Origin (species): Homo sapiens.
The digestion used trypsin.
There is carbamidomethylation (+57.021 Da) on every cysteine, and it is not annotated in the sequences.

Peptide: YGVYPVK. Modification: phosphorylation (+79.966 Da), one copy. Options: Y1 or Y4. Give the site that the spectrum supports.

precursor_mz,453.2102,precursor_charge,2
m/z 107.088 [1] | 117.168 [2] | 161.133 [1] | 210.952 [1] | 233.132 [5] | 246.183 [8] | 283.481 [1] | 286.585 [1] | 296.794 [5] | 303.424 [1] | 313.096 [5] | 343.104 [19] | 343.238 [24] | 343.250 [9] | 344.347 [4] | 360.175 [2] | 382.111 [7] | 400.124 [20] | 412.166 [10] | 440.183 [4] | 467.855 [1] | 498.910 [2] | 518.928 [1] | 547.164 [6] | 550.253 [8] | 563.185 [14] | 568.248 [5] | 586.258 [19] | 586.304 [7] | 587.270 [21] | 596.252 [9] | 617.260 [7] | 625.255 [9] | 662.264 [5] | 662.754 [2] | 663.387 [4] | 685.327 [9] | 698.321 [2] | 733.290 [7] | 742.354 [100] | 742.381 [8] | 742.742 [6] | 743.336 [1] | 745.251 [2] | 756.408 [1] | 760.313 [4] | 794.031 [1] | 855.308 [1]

The assignment to Y4 agrees with y4 at 586.258, y5 at 685.327 and y6 at 742.354, while the assignment to Y1 does not. Y4 carries the modification: YGVY[Phospho]PVK.

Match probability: 0.99
Ions assigned:
  246.18 y2
  343.10 int VY[Phospho]
  343.24 y3
  400.12 int GVY[Phospho]
  563.19 b4
  568.25 y4-H2O
  586.26 y4
  685.33 y5
  742.35 y6